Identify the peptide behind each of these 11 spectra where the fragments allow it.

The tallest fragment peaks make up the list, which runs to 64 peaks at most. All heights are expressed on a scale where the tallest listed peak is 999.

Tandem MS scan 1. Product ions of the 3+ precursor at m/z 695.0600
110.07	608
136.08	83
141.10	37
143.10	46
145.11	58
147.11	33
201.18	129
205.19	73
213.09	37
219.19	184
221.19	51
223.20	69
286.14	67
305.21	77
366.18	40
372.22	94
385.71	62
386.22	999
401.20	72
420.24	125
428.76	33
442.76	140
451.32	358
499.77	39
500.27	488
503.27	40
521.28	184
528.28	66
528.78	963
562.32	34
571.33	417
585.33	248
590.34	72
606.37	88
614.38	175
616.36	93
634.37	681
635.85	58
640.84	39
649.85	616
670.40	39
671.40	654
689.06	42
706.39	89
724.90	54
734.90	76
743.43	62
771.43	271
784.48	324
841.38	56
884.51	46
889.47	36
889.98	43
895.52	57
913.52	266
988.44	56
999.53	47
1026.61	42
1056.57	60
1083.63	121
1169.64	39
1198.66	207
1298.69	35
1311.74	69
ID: (itraq8)-DTIHIDGIELGYK(itraq8) via the M+1 peak
Assignment confidence: 99%
Mods: an iTRAQ 8-plex tag on the N-terminus and an iTRAQ 8-plex tag on K13
Calculated monoisotopic mass: 2081.1618 Da
Neutral mass: 2082.158 Da (M+1 peak)
Annotated peaks:
110.07	608	Imm-H
136.08	83	Imm-Y
141.10	37	unassigned
143.10	46	unassigned
145.11	58	unassigned
147.11	33	unassigned
201.18	129	unassigned
205.19	73	unassigned
213.09	37	unassigned
219.19	184	unassigned
221.19	51	unassigned
223.20	69	unassigned
286.14	67	internal IDG
305.21	77	tag ion
366.18	40	internal HID
372.22	94	unassigned
385.71	62	unassigned
386.22	999	b4^2
401.20	72	unassigned
420.24	125	b1
428.76	33	unassigned
442.76	140	b5^2
451.32	358	y1
499.77	39	unassigned
500.27	488	b6^2
503.27	40	b2-H2O
521.28	184	b2
528.28	66	unassigned
528.78	963	b7^2
562.32	34	unassigned
571.33	417	unassigned
585.33	248	b8^2
590.34	72	unassigned
606.37	88	a3
614.38	175	y2
616.36	93	b3-H2O
634.37	681	b3
635.85	58	unassigned
640.84	39	b9-H2O^2
649.85	616	b9^2
670.40	39	unassigned
671.40	654	y3
689.06	42	unassigned
706.39	89	b10^2
724.90	54	y10^2
734.90	76	b11^2
743.43	62	a4
771.43	271	b4
784.48	324	y4
841.38	56	unassigned
884.51	46	b5
889.47	36	unassigned
889.98	43	unassigned
895.52	57	y5-H2O
913.52	266	y5
988.44	56	unassigned
999.53	47	unassigned
1026.61	42	y6
1056.57	60	unassigned
1083.63	121	y7
1169.64	39	b8
1198.66	207	y8
1298.69	35	b9
1311.74	69	y9

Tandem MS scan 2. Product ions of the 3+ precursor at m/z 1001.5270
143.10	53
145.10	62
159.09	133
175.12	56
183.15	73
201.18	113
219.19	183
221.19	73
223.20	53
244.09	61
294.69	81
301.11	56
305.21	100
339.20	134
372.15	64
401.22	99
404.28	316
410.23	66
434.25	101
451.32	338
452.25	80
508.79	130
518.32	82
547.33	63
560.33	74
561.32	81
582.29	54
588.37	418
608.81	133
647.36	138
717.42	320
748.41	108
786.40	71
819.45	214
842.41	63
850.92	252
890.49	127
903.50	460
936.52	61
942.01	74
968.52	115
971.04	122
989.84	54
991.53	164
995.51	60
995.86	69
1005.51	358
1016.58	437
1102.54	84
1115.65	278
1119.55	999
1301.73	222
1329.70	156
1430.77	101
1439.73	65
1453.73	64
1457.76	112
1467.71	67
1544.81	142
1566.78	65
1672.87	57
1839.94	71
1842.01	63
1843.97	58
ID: (itraq8)-VNETAADNPLQNEWVLWEHK(itraq8) via the M+1 peak
Assignment confidence: 99%
Mods: an iTRAQ 8-plex tag on the N-terminus and an iTRAQ 8-plex tag on K20
Calculated monoisotopic mass: 3000.5555 Da
Neutral mass: 3001.559 Da (M+1 peak)
Annotated peaks:
143.10	53	unassigned
145.10	62	unassigned
159.09	133	Imm-W
175.12	56	unassigned
183.15	73	unassigned
201.18	113	unassigned
219.19	183	unassigned
221.19	73	unassigned
223.20	53	unassigned
244.09	61	internal NE
294.69	81	y2^2
301.11	56	internal ADN
305.21	100	tag ion
339.20	134	internal PLQ
372.15	64	internal QNE
401.22	99	unassigned
404.28	316	b1
410.23	66	unassigned
434.25	101	unassigned
451.32	338	y1
452.25	80	y4^2
508.79	130	y5^2
518.32	82	b2
547.33	63	unassigned
560.33	74	unassigned
561.32	81	unassigned
582.29	54	internal PLQNE
588.37	418	y2
608.81	133	unassigned
647.36	138	b3
717.42	320	y3
748.41	108	b4
786.40	71	unassigned
819.45	214	b5
842.41	63	unassigned
850.92	252	unassigned
890.49	127	b6
903.50	460	y4
936.52	61	unassigned
942.01	74	y12^2
968.52	115	unassigned
971.04	122	unassigned
989.84	54	unassigned
991.53	164	unassigned
995.51	60	precursor-NH3^3
995.86	69	unassigned
1005.51	358	b7
1016.58	437	y5
1102.54	84	b8-NH3
1115.65	278	y6
1119.55	999	b8
1301.73	222	y7
1329.70	156	b10
1430.77	101	y8
1439.73	65	b11-H2O
1453.73	64	unassigned
1457.76	112	b11
1467.71	67	unassigned
1544.81	142	y9
1566.78	65	unassigned
1672.87	57	y10
1839.94	71	unassigned
1842.01	63	unassigned
1843.97	58	unassigned

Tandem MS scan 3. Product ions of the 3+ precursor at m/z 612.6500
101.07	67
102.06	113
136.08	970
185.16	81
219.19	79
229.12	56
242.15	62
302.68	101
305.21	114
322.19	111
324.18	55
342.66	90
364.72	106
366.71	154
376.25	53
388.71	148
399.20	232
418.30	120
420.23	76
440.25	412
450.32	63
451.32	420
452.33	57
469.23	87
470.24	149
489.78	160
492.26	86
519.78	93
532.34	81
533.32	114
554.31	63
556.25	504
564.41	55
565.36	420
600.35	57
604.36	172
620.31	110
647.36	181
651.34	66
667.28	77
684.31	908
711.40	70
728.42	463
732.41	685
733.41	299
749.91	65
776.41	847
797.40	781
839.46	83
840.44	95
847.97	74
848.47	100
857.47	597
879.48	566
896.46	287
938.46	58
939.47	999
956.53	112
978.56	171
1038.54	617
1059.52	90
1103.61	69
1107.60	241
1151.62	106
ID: (itraq8)-LNDEYVIQSM(ox)FR via the M+1 peak
Assignment confidence: 99%
Mods: an iTRAQ 8-plex tag on the N-terminus and oxidation on M10
Calculated monoisotopic mass: 1833.9238 Da
Neutral mass: 1834.928 Da (M+1 peak)
Annotated peaks:
101.07	67	Imm-Q
102.06	113	Imm-E
136.08	970	Imm-Y
185.16	81	unassigned
219.19	79	unassigned
229.12	56	unassigned
242.15	62	internal IQ
302.68	101	unassigned
305.21	114	unassigned
322.19	111	y2
324.18	55	unassigned
342.66	90	y5^2
364.72	106	unassigned
366.71	154	unassigned
376.25	53	unassigned
388.71	148	unassigned
399.20	232	y6^2
418.30	120	b1
420.23	76	unassigned
440.25	412	unassigned
450.32	63	unassigned
451.32	420	unassigned
452.33	57	unassigned
469.23	87	y3
470.24	149	unassigned
489.78	160	unassigned
492.26	86	y4-CH4SO
519.78	93	unassigned
532.34	81	b2
533.32	114	unassigned
554.31	63	unassigned
556.25	504	y4
564.41	55	unassigned
565.36	420	unassigned
600.35	57	unassigned
604.36	172	unassigned
620.31	110	y5-CH4SO
647.36	181	b3
651.34	66	unassigned
667.28	77	y5-NH3
684.31	908	y5
711.40	70	unassigned
728.42	463	unassigned
732.41	685	unassigned
733.41	299	unassigned
749.91	65	unassigned
776.41	847	b4
797.40	781	y6
839.46	83	unassigned
840.44	95	unassigned
847.97	74	unassigned
848.47	100	unassigned
857.47	597	unassigned
879.48	566	unassigned
896.46	287	y7
938.46	58	unassigned
939.47	999	b5
956.53	112	unassigned
978.56	171	unassigned
1038.54	617	b6
1059.52	90	y8
1103.61	69	unassigned
1107.60	241	unassigned
1151.62	106	b7

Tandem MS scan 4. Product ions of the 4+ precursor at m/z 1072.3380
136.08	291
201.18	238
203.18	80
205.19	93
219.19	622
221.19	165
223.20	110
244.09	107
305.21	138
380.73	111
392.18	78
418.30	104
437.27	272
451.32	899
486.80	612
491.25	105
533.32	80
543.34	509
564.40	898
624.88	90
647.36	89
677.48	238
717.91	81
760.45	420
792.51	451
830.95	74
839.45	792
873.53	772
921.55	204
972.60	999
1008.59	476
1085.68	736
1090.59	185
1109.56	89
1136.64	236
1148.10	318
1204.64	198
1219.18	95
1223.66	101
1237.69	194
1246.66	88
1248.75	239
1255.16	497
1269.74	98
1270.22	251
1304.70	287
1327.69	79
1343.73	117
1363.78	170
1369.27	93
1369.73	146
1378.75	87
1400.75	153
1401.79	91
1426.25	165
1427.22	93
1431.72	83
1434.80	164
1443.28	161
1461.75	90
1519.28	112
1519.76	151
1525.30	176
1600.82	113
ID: (itraq8)-LDNLIVLYDANEVTLDK(itraq8)M(ox)AEYTQSEDIIK(itraq8) via the M+1 peak
Assignment confidence: 98%
Mods: an iTRAQ 8-plex tag on the N-terminus, an iTRAQ 8-plex tag on K17, oxidation on M18 and an iTRAQ 8-plex tag on K29
Calculated monoisotopic mass: 4284.2855 Da
Neutral mass: 4285.323 Da (M+1 peak)
Annotated peaks:
136.08	291	Imm-Y
201.18	238	unassigned
203.18	80	unassigned
205.19	93	unassigned
219.19	622	unassigned
221.19	165	unassigned
223.20	110	unassigned
244.09	107	internal NE
305.21	138	unassigned
380.73	111	unassigned
392.18	78	unassigned
418.30	104	b1
437.27	272	unassigned
451.32	899	y1
486.80	612	unassigned
491.25	105	internal VLYD
533.32	80	b2
543.34	509	unassigned
564.40	898	y2
624.88	90	unassigned
647.36	89	b3
677.48	238	y3
717.91	81	unassigned
760.45	420	b4
792.51	451	y4
830.95	74	unassigned
839.45	792	unassigned
873.53	772	b5
921.55	204	y5
972.60	999	b6
1008.59	476	y6
1085.68	736	b7
1090.59	185	y13^2
1109.56	89	unassigned
1136.64	236	y7
1148.10	318	y14^2
1204.64	198	y15^2
1219.18	95	unassigned
1223.66	101	unassigned
1237.69	194	y8
1246.66	88	y16-NH3^2
1248.75	239	b8
1255.16	497	y16^2
1269.74	98	b17^2
1270.22	251	unassigned
1304.70	287	y17^2
1327.69	79	unassigned
1343.73	117	unassigned
1363.78	170	b9
1369.27	93	unassigned
1369.73	146	b19-H2O^2
1378.75	87	b19^2
1400.75	153	y9
1401.79	91	unassigned
1426.25	165	y19^2
1427.22	93	unassigned
1431.72	83	unassigned
1434.80	164	b10
1443.28	161	b20^2
1461.75	90	y20^2
1519.28	112	y21^2
1519.76	151	unassigned
1525.30	176	unassigned
1600.82	113	y11

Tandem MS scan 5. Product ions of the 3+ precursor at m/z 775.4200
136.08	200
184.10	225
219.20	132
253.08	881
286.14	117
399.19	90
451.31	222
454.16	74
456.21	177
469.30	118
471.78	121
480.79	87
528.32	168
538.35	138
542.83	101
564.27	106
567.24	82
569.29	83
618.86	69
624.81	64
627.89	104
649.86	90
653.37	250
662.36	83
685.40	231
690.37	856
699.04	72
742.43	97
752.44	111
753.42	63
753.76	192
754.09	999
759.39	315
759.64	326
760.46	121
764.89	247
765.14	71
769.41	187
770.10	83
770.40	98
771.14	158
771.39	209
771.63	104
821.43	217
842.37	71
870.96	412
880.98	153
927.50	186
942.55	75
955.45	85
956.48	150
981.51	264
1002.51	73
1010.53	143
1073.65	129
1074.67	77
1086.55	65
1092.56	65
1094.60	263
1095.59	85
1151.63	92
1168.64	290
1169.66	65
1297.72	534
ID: (itraq8)-GEIGVLSLYEGM(ox)VDSK(itraq8) via the M+3 peak
Assignment confidence: 90%
Mods: an iTRAQ 8-plex tag on the N-terminus, oxidation on M12 and an iTRAQ 8-plex tag on K16
Calculated monoisotopic mass: 2320.2446 Da
Neutral mass: 2323.238 Da (M+3 peak)
Annotated peaks:
136.08	200	Imm-Y
184.10	225	unassigned
219.20	132	unassigned
253.08	881	unassigned
286.14	117	unassigned
399.19	90	unassigned
451.31	222	y1
454.16	74	unassigned
456.21	177	unassigned
469.30	118	unassigned
471.78	121	unassigned
480.79	87	unassigned
528.32	168	unassigned
538.35	138	y2
542.83	101	unassigned
564.27	106	unassigned
567.24	82	unassigned
569.29	83	unassigned
618.86	69	unassigned
624.81	64	y8^2
627.89	104	unassigned
649.86	90	unassigned
653.37	250	y3
662.36	83	unassigned
685.40	231	unassigned
690.37	856	unassigned
699.04	72	unassigned
742.43	97	b5-H2O
752.44	111	y4
753.42	63	unassigned
753.76	192	unassigned
754.09	999	unassigned
759.39	315	unassigned
759.64	326	unassigned
760.46	121	b5
764.89	247	unassigned
765.14	71	unassigned
769.41	187	unassigned
770.10	83	unassigned
770.40	98	unassigned
771.14	158	unassigned
771.39	209	unassigned
771.63	104	unassigned
821.43	217	unassigned
842.37	71	unassigned
870.96	412	unassigned
880.98	153	unassigned
927.50	186	unassigned
942.55	75	b7-H2O
955.45	85	unassigned
956.48	150	y6
981.51	264	unassigned
1002.51	73	unassigned
1010.53	143	unassigned
1073.65	129	b8
1074.67	77	unassigned
1086.55	65	unassigned
1092.56	65	unassigned
1094.60	263	unassigned
1095.59	85	unassigned
1151.63	92	unassigned
1168.64	290	unassigned
1169.66	65	unassigned
1297.72	534	unassigned

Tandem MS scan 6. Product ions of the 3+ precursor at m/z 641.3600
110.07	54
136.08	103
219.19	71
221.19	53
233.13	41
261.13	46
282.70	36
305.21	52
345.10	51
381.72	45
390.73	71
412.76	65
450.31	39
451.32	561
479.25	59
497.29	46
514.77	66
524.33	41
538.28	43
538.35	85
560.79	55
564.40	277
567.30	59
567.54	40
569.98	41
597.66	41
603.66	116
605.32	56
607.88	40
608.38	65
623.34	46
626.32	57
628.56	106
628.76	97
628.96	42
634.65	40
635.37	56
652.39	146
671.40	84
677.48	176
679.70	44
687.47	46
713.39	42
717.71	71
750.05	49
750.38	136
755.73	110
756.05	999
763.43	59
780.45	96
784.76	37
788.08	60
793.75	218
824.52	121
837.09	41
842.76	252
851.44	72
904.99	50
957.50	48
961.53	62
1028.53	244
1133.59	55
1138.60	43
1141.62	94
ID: (itraq8)-QVFDYAIQNSK(itraq8) via the M+1 peak
Assignment confidence: 99%
Mods: an iTRAQ 8-plex tag on the N-terminus and an iTRAQ 8-plex tag on K11
Calculated monoisotopic mass: 1920.0566 Da
Neutral mass: 1921.058 Da (M+1 peak)
Annotated peaks:
110.07	54	unassigned
136.08	103	Imm-Y
219.19	71	unassigned
221.19	53	unassigned
233.13	41	unassigned
261.13	46	unassigned
282.70	36	unassigned
305.21	52	tag ion
345.10	51	unassigned
381.72	45	y4-H2O^2
390.73	71	y4^2
412.76	65	unassigned
450.31	39	unassigned
451.32	561	y1
479.25	59	unassigned
497.29	46	unassigned
514.77	66	unassigned
524.33	41	unassigned
538.28	43	unassigned
538.35	85	y2
560.79	55	unassigned
564.40	277	unassigned
567.30	59	unassigned
567.54	40	unassigned
569.98	41	unassigned
597.66	41	unassigned
603.66	116	unassigned
605.32	56	unassigned
607.88	40	unassigned
608.38	65	unassigned
623.34	46	unassigned
626.32	57	unassigned
628.56	106	unassigned
628.76	97	unassigned
628.96	42	unassigned
634.65	40	unassigned
635.37	56	y3-NH3
652.39	146	y3
671.40	84	unassigned
677.48	176	unassigned
679.70	44	unassigned
687.47	46	unassigned
713.39	42	unassigned
717.71	71	unassigned
750.05	49	unassigned
750.38	136	unassigned
755.73	110	unassigned
756.05	999	unassigned
763.43	59	y4-NH3
780.45	96	y4
784.76	37	unassigned
788.08	60	unassigned
793.75	218	unassigned
824.52	121	unassigned
837.09	41	unassigned
842.76	252	unassigned
851.44	72	unassigned
904.99	50	unassigned
957.50	48	b5
961.53	62	unassigned
1028.53	244	b6
1133.59	55	unassigned
1138.60	43	unassigned
1141.62	94	b7

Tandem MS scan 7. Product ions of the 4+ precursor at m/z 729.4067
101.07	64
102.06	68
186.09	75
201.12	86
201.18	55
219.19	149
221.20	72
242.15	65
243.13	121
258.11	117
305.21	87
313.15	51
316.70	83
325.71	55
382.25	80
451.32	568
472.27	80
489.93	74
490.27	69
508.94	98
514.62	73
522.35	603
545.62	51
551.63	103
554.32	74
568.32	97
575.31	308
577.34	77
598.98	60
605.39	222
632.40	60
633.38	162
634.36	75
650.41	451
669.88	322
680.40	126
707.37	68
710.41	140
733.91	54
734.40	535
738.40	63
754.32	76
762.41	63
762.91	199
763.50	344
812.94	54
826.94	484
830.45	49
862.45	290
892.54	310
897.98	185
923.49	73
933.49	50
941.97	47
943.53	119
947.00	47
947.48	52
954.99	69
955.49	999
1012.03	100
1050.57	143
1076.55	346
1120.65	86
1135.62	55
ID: (itraq8)-IM(ox)IHQPLGGAQ(deam)GQAADIEIQAK(itraq8)
Assignment confidence: 65%
Next best: (itraq8)-IM(ox)IHQPLGGAQGQ(deam)AADIEIQAK(itraq8), 30%
Localization is not certain.
Neutral mass: 2913.598 Da
Annotated peaks, taking the likeliest candidate:
101.07	64	Imm-Q
102.06	68	Imm-E
186.09	75	internal GQ
201.12	86	unassigned
201.18	55	unassigned
219.19	149	unassigned
221.20	72	unassigned
242.15	65	internal IQ
243.13	121	internal IE
258.11	117	internal GAQ(deam)
305.21	87	tag ion
313.15	51	unassigned
316.70	83	unassigned
325.71	55	y3^2
382.25	80	y4^2
451.32	568	y1
472.27	80	b5^2
489.93	74	unassigned
490.27	69	unassigned
508.94	98	unassigned
514.62	73	unassigned
522.35	603	y2
545.62	51	unassigned
551.63	103	unassigned
554.32	74	unassigned
568.32	97	b7-H2O^2
575.31	308	unassigned
577.34	77	b7^2
598.98	60	unassigned
605.39	222	unassigned
632.40	60	y3-H2O
633.38	162	y3-NH3
634.36	75	b9^2
650.41	451	y3
669.88	322	b10^2
680.40	126	unassigned
707.37	68	unassigned
710.41	140	unassigned
733.91	54	unassigned
734.40	535	b11^2
738.40	63	unassigned
754.32	76	unassigned
762.41	63	unassigned
762.91	199	b12^2
763.50	344	y4
812.94	54	unassigned
826.94	484	b13^2
830.45	49	unassigned
862.45	290	b14^2
892.54	310	y5
897.98	185	b15^2
923.49	73	unassigned
933.49	50	unassigned
941.97	47	unassigned
943.53	119	b5
947.00	47	unassigned
947.48	52	unassigned
954.99	69	unassigned
955.49	999	b16^2
1012.03	100	b17^2
1050.57	143	y18^2
1076.55	346	b18^2
1120.65	86	y7
1135.62	55	unassigned

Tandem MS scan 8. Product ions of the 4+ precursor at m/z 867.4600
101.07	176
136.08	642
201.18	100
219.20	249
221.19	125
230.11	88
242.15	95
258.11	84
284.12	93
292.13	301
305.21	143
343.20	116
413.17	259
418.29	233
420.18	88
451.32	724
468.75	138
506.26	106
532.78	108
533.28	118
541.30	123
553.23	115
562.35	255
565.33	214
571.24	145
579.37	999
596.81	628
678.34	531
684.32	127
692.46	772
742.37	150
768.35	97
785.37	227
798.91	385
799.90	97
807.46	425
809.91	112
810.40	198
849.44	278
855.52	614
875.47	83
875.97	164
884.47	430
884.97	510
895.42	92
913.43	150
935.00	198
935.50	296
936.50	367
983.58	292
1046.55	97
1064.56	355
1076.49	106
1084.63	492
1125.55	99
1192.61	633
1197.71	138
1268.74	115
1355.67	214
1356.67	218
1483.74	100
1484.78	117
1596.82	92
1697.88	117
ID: (itraq8)-LM(ox)LEEQQYQLTPDAESALTQYIQK(itraq8) via the M+2 peak
Assignment confidence: 99%
Mods: an iTRAQ 8-plex tag on the N-terminus, oxidation on M2 and an iTRAQ 8-plex tag on K24
Calculated monoisotopic mass: 3463.8006 Da
Neutral mass: 3465.811 Da (M+2 peak)
Annotated peaks:
101.07	176	Imm-Q
136.08	642	Imm-Y
201.18	100	unassigned
219.20	249	unassigned
221.19	125	unassigned
230.11	88	internal TQ
242.15	95	internal QL
258.11	84	internal EQ
284.12	93	internal PDA
292.13	301	internal QY
305.21	143	tag ion
343.20	116	internal QLT
413.17	259	internal PDAE
418.29	233	b1
420.18	88	internal QQY
451.32	724	y1
468.75	138	unassigned
506.26	106	internal YQLT
532.78	108	unassigned
533.28	118	unassigned
541.30	123	unassigned
553.23	115	unassigned
562.35	255	y2-NH3
565.33	214	b2
571.24	145	internal PDAESA
579.37	999	y2
596.81	628	unassigned
678.34	531	unassigned
684.32	127	unassigned
692.46	772	y3
742.37	150	unassigned
768.35	97	unassigned
785.37	227	unassigned
798.91	385	unassigned
799.90	97	unassigned
807.46	425	b4
809.91	112	unassigned
810.40	198	unassigned
849.44	278	unassigned
855.52	614	y4
875.47	83	y13-H2O^2
875.97	164	y13-H2O^2 isotope
884.47	430	y13^2
884.97	510	y13^2 isotope
895.42	92	unassigned
913.43	150	unassigned
935.00	198	y14^2
935.50	296	y14^2 isotope
936.50	367	b5
983.58	292	y5
1046.55	97	b6-H2O
1064.56	355	b6
1076.49	106	unassigned
1084.63	492	y6
1125.55	99	unassigned
1192.61	633	b7
1197.71	138	y7
1268.74	115	y8
1355.67	214	b8
1356.67	218	b8 isotope
1483.74	100	b9
1484.78	117	unassigned
1596.82	92	b10
1697.88	117	b11

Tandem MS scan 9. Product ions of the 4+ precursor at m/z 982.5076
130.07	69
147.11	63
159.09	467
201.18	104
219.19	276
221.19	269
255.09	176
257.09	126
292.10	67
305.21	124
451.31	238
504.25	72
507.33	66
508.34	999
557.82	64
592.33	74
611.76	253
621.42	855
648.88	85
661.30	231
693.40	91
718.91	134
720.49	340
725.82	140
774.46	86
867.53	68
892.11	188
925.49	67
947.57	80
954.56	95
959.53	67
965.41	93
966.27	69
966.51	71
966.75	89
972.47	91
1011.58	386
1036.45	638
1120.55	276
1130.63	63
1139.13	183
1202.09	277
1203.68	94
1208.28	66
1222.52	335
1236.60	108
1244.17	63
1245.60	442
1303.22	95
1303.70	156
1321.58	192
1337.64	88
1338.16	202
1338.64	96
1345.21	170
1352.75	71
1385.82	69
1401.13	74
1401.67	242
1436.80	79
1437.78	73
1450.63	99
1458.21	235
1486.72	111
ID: (itraq8)-SDNNDDAWVEAQGTK(itraq8)YSPSQIGSM(ox)VLGK(itraq8) via the M+1 peak
Assignment confidence: 99%
Mods: an iTRAQ 8-plex tag on the N-terminus, an iTRAQ 8-plex tag on K15, oxidation on M24 and an iTRAQ 8-plex tag on K28
Calculated monoisotopic mass: 3924.9932 Da
Neutral mass: 3926.001 Da (M+1 peak)
Annotated peaks:
130.07	69	unassigned
147.11	63	unassigned
159.09	467	Imm-W
201.18	104	unassigned
219.19	276	unassigned
221.19	269	unassigned
255.09	176	unassigned
257.09	126	unassigned
292.10	67	internal GSM(ox)
305.21	124	tag ion
451.31	238	y1
504.25	72	unassigned
507.33	66	unassigned
508.34	999	y2
557.82	64	unassigned
592.33	74	unassigned
611.76	253	unassigned
621.42	855	y3
648.88	85	unassigned
661.30	231	unassigned
693.40	91	unassigned
718.91	134	y11^2
720.49	340	y4
725.82	140	unassigned
774.46	86	unassigned
867.53	68	y5
892.11	188	unassigned
925.49	67	unassigned
947.57	80	unassigned
954.56	95	y6
959.53	67	unassigned
965.41	93	b6
966.27	69	unassigned
966.51	71	unassigned
966.75	89	unassigned
972.47	91	unassigned
1011.58	386	y7
1036.45	638	b7
1120.55	276	b15^2
1130.63	63	y16-NH3^2
1139.13	183	y16^2
1202.09	277	b16^2
1203.68	94	unassigned
1208.28	66	unassigned
1222.52	335	b8
1236.60	108	b17-H2O^2
1244.17	63	unassigned
1245.60	442	b17^2
1303.22	95	y19^2
1303.70	156	unassigned
1321.58	192	b9
1337.64	88	b19^2
1338.16	202	unassigned
1338.64	96	unassigned
1345.21	170	unassigned
1352.75	71	y20^2
1385.82	69	unassigned
1401.13	74	unassigned
1401.67	242	b20^2
1436.80	79	y11
1437.78	73	unassigned
1450.63	99	b10
1458.21	235	b21^2
1486.72	111	b22^2

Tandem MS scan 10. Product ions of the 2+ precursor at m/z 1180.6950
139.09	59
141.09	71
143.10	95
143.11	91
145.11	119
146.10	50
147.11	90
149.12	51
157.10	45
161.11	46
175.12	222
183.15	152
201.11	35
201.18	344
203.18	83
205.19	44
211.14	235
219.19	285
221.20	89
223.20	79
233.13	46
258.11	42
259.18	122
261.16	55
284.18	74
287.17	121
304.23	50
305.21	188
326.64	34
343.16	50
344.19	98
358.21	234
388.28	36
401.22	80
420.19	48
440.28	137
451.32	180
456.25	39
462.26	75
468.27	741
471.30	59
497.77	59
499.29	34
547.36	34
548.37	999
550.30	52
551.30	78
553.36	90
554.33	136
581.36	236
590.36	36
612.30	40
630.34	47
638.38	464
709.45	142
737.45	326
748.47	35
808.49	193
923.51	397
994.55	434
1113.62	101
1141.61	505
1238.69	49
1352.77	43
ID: (itraq8)-YLGVADAFPLFLTVPK(itraq8) via the M+1 peak
Assignment confidence: 99%
Mods: an iTRAQ 8-plex tag on the N-terminus and an iTRAQ 8-plex tag on K16
Calculated monoisotopic mass: 2358.3813 Da
Neutral mass: 2359.375 Da (M+1 peak)
Annotated peaks:
139.09	59	unassigned
141.09	71	unassigned
143.10	95	unassigned
143.11	91	unassigned
145.11	119	unassigned
146.10	50	unassigned
147.11	90	unassigned
149.12	51	unassigned
157.10	45	internal GV
161.11	46	unassigned
175.12	222	unassigned
183.15	152	internal PL-CO
201.11	35	unassigned
201.18	344	unassigned
203.18	83	unassigned
205.19	44	unassigned
211.14	235	internal PL
219.19	285	unassigned
221.20	89	unassigned
223.20	79	unassigned
233.13	46	unassigned
258.11	42	internal ADA
259.18	122	unassigned
261.16	55	unassigned
284.18	74	unassigned
287.17	121	unassigned
304.23	50	unassigned
305.21	188	tag ion
326.64	34	unassigned
343.16	50	internal GVAD
344.19	98	unassigned
358.21	234	internal FPL
388.28	36	unassigned
401.22	80	unassigned
420.19	48	unassigned
440.28	137	a1
451.32	180	y1
456.25	39	unassigned
462.26	75	unassigned
468.27	741	b1
471.30	59	unassigned
497.77	59	unassigned
499.29	34	unassigned
547.36	34	unassigned
548.37	999	y2
550.30	52	unassigned
551.30	78	unassigned
553.36	90	a2
554.33	136	unassigned
581.36	236	b2
590.36	36	unassigned
612.30	40	unassigned
630.34	47	unassigned
638.38	464	b3
709.45	142	a4
737.45	326	b4
748.47	35	unassigned
808.49	193	b5
923.51	397	b6
994.55	434	b7
1113.62	101	a8
1141.61	505	b8
1238.69	49	unassigned
1352.77	43	unassigned

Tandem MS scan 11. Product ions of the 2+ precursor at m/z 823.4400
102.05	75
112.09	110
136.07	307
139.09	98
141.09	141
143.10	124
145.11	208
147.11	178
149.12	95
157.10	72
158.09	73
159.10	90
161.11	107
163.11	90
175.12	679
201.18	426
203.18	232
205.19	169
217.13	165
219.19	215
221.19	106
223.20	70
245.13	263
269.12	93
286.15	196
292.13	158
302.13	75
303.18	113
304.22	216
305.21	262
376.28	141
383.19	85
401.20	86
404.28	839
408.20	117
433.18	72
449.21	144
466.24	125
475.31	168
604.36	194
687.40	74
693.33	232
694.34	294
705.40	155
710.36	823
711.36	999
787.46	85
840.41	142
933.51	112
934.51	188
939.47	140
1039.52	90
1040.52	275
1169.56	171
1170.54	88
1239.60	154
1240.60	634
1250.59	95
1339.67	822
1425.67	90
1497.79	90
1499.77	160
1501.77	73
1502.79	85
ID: (itraq8)-VAETVEPFYQR via the M+3 peak
Assignment confidence: 99%
Mods: an iTRAQ 8-plex tag on the N-terminus
Calculated monoisotopic mass: 1641.8669 Da
Neutral mass: 1644.865 Da (M+3 peak)
Annotated peaks:
102.05	75	Imm-E
112.09	110	Imm-R-NH3
136.07	307	Imm-Y
139.09	98	unassigned
141.09	141	unassigned
143.10	124	unassigned
145.11	208	unassigned
147.11	178	unassigned
149.12	95	unassigned
157.10	72	unassigned
158.09	73	y1-NH3
159.10	90	unassigned
161.11	107	unassigned
163.11	90	unassigned
175.12	679	y1
201.18	426	unassigned
203.18	232	unassigned
205.19	169	unassigned
217.13	165	unassigned
219.19	215	unassigned
221.19	106	unassigned
223.20	70	unassigned
245.13	263	unassigned
269.12	93	unassigned
286.15	196	y2-NH3
292.13	158	unassigned
302.13	75	internal AET
303.18	113	y2
304.22	216	unassigned
305.21	262	unassigned
376.28	141	a1
383.19	85	unassigned
401.20	86	internal AETV
404.28	839	b1
408.20	117	unassigned
433.18	72	unassigned
449.21	144	y3-NH3
466.24	125	y3
475.31	168	b2
604.36	194	b3
687.40	74	b4-H2O
693.33	232	y5-NH3
694.34	294	y5-NH3 isotope
705.40	155	b4
710.36	823	y5
711.36	999	y5 isotope
787.46	85	unassigned
840.41	142	unassigned
933.51	112	b6
934.51	188	b6 isotope
939.47	140	unassigned
1039.52	90	y8
1040.52	275	y8 isotope
1169.56	171	unassigned
1170.54	88	unassigned
1239.60	154	y10
1240.60	634	y10 isotope
1250.59	95	unassigned
1339.67	822	unassigned
1425.67	90	unassigned
1497.79	90	unassigned
1499.77	160	unassigned
1501.77	73	unassigned
1502.79	85	unassigned

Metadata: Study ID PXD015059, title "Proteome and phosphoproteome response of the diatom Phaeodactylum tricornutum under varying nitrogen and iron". Source species: Phaeodactylum tricornutum. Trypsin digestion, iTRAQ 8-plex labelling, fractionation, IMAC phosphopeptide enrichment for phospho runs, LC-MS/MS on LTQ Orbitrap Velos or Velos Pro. The peptides result from digestion with trypsin. Run on LTQ Orbitrap Velos.